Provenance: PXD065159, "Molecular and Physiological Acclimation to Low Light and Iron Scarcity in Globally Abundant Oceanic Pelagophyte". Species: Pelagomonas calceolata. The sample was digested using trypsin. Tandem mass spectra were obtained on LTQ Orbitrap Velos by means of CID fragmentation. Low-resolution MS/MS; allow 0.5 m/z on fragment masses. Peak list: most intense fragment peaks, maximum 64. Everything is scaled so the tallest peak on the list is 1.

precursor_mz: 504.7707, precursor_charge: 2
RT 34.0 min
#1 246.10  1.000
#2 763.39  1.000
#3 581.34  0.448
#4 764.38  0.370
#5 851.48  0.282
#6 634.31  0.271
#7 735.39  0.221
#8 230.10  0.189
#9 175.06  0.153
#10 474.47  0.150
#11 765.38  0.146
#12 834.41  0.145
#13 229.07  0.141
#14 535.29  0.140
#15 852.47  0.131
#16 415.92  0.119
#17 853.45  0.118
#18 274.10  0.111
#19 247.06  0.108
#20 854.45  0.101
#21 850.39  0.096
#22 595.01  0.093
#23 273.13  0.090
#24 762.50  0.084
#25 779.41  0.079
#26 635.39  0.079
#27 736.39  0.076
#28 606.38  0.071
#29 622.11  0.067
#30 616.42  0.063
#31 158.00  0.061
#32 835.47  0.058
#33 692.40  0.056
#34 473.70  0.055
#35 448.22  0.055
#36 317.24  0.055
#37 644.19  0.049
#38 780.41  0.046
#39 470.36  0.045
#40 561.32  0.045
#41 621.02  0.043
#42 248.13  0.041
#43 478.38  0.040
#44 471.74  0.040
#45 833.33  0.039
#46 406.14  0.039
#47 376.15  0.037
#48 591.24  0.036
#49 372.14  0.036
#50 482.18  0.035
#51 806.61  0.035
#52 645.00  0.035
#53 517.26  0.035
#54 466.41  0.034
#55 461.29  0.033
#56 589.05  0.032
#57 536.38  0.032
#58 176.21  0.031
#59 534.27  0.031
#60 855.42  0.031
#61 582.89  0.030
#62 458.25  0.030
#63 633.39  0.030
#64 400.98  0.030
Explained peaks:
mz,ion
175.06,y1
229.07,y2-NH3
246.10,y2
317.24,b1
448.22,b2
517.26,b3-H2O
535.29,b3
536.38,b3 isotope
561.32,y5
606.38,a4
634.31,b4
635.39,b4 isotope
692.40,y6
735.39,a5
763.39,b5
764.38,b5 isotope
834.41,b6
835.47,b6 isotope
Rank 1: [+229.1629]-SMSVEAR (confidence 0.99)
Precursor error: -0.4 ppm | Bonds covered: 6 of 6 | Residues whose order the peaks leave open: none